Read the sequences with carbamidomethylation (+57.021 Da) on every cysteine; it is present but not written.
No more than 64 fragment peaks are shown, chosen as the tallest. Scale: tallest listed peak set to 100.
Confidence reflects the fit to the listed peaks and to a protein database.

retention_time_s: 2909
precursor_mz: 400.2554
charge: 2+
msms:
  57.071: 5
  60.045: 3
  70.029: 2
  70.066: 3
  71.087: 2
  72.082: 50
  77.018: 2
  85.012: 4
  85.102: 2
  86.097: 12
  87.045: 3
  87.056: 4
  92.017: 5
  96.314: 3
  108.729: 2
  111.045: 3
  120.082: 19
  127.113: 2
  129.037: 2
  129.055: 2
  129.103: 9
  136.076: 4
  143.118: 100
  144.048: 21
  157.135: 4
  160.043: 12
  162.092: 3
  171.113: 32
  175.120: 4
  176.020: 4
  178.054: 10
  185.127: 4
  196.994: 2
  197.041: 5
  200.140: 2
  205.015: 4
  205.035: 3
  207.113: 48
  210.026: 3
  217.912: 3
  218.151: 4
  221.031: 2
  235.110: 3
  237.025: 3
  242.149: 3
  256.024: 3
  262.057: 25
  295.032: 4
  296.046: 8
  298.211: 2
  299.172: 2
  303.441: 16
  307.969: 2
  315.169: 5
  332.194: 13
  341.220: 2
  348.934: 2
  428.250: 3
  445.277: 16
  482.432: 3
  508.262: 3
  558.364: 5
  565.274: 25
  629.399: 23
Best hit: AVALLNAK
Chance of being right: 99%
Elemental formula: C36H66N10O10; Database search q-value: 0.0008; Taxon: Drosophila virilis; Observed mass: 798.496 Da; Order not shown by the fragments: A1-V2, A7-K8
Assignments:
| m/z | ion |
|---|---|
| 218.151 | y2 |
| 332.194 | y3 |
| 445.277 | y4 |
| 558.364 | y5 |
| 629.399 | y6 |
| 171.113 | b2 |
| 242.149 | b3 |
| 129.103 | y1-H2O |
| 200.140 | y2-H2O |
| 315.169 | y3-NH3 |
| 428.250 | y4-NH3 |
| 143.118 | a2 |
| 157.135 | internal AL-CO |
| 185.127 | internal AL |
| 298.211 | internal ALL |
| 299.172 | internal LNA |
| 341.220 | internal LLN |
| 72.082 | imm(V) |
| 86.097 | imm(L/I) |
| 87.056 | imm(N) |

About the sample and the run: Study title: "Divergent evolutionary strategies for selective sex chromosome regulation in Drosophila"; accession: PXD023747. Sample: Drosophila virilis. FLAG pull-down; on-bead trypsin digestion, reduction, alkylation, desalting; Ultimate 3000 nanoLC, 15 cm ReproSil C18-AQ column, 50-min acetonitrile gradient; Q Exactive HF, data-dependent top-10 acquisition, label-free. The sample: treatment: FLAG pull-down of MSL2vir-FLAG; extract: anti-FLAG affinity purification, on-bead tryptic digest. Digest: trypsin. Data were collected with HCD fragmentation on Q Exactive HF.